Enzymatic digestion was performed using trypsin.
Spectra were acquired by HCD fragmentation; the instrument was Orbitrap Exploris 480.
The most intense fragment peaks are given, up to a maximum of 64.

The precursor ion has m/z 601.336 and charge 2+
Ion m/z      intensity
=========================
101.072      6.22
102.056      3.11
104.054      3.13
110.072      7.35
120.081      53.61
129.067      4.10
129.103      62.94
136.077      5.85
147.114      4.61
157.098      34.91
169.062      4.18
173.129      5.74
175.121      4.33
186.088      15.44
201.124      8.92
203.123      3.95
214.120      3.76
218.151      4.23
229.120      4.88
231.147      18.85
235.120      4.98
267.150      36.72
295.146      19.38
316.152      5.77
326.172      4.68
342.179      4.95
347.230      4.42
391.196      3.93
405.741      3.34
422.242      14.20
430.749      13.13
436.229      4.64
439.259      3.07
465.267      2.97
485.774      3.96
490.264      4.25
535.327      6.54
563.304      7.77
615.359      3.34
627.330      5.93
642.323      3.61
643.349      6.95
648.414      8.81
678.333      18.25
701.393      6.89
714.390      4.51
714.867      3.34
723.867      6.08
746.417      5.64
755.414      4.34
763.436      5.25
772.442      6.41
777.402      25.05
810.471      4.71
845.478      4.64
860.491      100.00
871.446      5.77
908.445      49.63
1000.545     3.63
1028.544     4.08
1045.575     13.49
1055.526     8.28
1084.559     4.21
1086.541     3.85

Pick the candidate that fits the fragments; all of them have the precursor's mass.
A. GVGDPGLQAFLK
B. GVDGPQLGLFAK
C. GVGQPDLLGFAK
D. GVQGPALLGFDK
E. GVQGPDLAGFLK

Result: C, GVGQPDLLGFAK.

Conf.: confident, 99%
Peak annotations:
| m/z | ion |
|---|---|
| 147.114 | y1 |
| 218.151 | y2 |
| 422.242 | y4 |
| 535.327 | y5 |
| 648.414 | y6 |
| 763.436 | y7 |
| 860.491 | y8 |
| 430.749 | y8^2 |
| 1045.575 | y10 |
| 157.098 | b2 |
| 214.120 | b3 |
| 342.179 | b4 |
| 201.124 | y2-NH3 |
| 746.417 | y7-NH3 |
| 485.774 | y9-H2O^2 |
| 1028.544 | y10-NH3 |
| 129.103 | a2 |
| 186.088 | internal GQ |
| 229.120 | internal DL |
| 326.172 | internal PDL |
| 439.259 | internal PDLL |
| 643.349 | internal PDLLGF |
| 101.072 | immonium Q |
| 120.081 | immonium F |